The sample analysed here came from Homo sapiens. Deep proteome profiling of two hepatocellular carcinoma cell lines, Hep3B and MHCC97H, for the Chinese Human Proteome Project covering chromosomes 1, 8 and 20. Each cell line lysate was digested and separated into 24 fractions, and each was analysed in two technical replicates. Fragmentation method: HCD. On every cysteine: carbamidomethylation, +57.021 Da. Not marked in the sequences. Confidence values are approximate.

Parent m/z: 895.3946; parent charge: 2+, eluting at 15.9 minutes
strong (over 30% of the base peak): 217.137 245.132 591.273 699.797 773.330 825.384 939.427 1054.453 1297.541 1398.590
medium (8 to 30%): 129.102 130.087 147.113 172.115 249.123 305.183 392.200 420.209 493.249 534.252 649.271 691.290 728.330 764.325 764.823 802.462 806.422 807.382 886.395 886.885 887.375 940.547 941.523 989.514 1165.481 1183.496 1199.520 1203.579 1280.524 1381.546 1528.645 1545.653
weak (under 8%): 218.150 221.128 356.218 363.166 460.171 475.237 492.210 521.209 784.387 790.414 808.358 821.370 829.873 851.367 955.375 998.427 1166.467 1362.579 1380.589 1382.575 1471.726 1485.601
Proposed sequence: MLFTNEDNPHGNDSAK, probability 99%
Mods: none | Theoretical neutral mass: 1788.7737 Da | Precursor mass error: +0.5 ppm | Matched intensity: 84% | Bonds covered: 15 of 15 | Source protein: X-ray repair cross-complementing protein 6 (XRCC6, P12956) | Species: Homo sapiens | Neutral mass: 1788.775 Da | Order taken from the database: none
Peak annotations: 129.102 = y_1-18, 130.087 = y_1-17, 147.113 = y_1, 217.137 = a_2, 218.150 = y_2, 221.128 = FT-28 internal, 245.132 = b_2, 249.123 = FT internal, 305.183 = y_3, 363.166 = FTN internal, 392.200 = b_3, 420.209 = y_4, 475.237 = b_4-18, 492.210 = FTNE internal, 493.249 = b_4, 521.209 = PHGND internal, 534.252 = y_5, 591.273 = y_6, 649.271 = y_12(2+), 691.290 = y_13-17(2+), 699.797 = y_13(2+), 728.330 = y_7, 764.325 = y_14-18(2+), 764.823 = y_14-17(2+), 773.330 = y_14(2+), 807.382 = y_8-18, 808.358 = y_8-17, 825.384 = y_8, 829.873 = y_15(2+), 851.367 = b_7, 886.395 = precursor-18(2+), 886.885 = precursor-17(2+), 939.427 = y_9, 1054.453 = y_10, 1165.481 = y_11-18, 1166.467 = y_11-17, 1183.496 = y_11, 1199.520 = b_10, 1280.524 = y_12-17, 1297.541 = y_12, 1398.590 = y_13, 1485.601 = b_13, 1545.653 = y_14